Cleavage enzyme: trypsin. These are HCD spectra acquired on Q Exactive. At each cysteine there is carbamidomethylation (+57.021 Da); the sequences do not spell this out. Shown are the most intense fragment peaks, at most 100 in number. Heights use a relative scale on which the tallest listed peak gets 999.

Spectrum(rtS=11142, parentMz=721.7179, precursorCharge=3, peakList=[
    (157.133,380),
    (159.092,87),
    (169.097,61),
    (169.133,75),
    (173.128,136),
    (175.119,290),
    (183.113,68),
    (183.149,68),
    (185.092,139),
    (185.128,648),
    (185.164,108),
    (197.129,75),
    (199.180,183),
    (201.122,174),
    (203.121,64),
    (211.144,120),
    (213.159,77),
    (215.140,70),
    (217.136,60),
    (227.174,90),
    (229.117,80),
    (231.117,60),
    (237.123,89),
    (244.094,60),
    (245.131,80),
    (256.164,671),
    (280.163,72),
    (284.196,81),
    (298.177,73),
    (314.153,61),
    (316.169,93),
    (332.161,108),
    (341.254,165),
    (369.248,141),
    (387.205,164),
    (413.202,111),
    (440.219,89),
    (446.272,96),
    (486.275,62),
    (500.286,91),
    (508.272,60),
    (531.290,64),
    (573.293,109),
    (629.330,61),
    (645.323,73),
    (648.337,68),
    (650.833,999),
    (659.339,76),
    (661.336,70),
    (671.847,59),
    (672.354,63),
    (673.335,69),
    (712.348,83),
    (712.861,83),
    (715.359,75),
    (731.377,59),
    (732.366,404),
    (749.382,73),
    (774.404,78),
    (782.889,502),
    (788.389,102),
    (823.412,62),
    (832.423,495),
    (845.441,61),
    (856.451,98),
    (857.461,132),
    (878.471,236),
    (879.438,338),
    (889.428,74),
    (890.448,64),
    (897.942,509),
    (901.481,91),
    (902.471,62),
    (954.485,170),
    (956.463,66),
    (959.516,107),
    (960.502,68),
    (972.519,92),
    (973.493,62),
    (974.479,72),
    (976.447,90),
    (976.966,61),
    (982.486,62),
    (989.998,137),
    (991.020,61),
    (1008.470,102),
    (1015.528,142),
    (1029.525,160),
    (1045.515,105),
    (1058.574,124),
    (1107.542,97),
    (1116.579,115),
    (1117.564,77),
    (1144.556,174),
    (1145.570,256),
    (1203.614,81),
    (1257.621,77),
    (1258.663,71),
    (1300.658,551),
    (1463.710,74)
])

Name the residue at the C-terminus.
Arginine (R).

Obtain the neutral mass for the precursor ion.
Mass (neutral) 2162.132 Da, computed as (m/z − 1.00728) × 3.

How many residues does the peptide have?
Number of residues: 20.

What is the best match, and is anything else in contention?
1. LAALMVTYPSTHGVFETGIR	90%

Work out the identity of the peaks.
- 175.12: y1
- 446.27: y4
- 878.47: y8
- 1015.53: y9
- 508.27: y9(2+)
- 1116.58: y10
- 1203.61: y11
- 1300.66: y12
- 650.83: y12(2+)
- 1463.71: y13
- 732.37: y13(2+)
- 782.89: y14(2+)
- 832.42: y15(2+)
- 897.94: y16(2+)
- 954.49: y17(2+)
- 990.00: y18(2+)
- 185.13: b2
- 256.16: b3
- 369.25: b4
- 500.29: b5
- 671.85: b13(2+)
- 823.41: y15-18(2+)
- 889.43: y16-17(2+)
- 157.13: a2
- 341.25: a4
- 173.13: int. VT-28
- 183.11: int. VT-18
- 185.09: int. PS
- 201.12: int. VT
- 203.12: int. MV-28
- 217.14: int. LM-28
- 231.12: int. MV
- 245.13: int. LM
- 314.15: int. MVT-18
- 316.17: int. ALM
- 332.16: int. MVT
- 387.21: int. AALM
- 672.35: b13(2+) M+1

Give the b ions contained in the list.
b2, b3, b4, b5 and b13.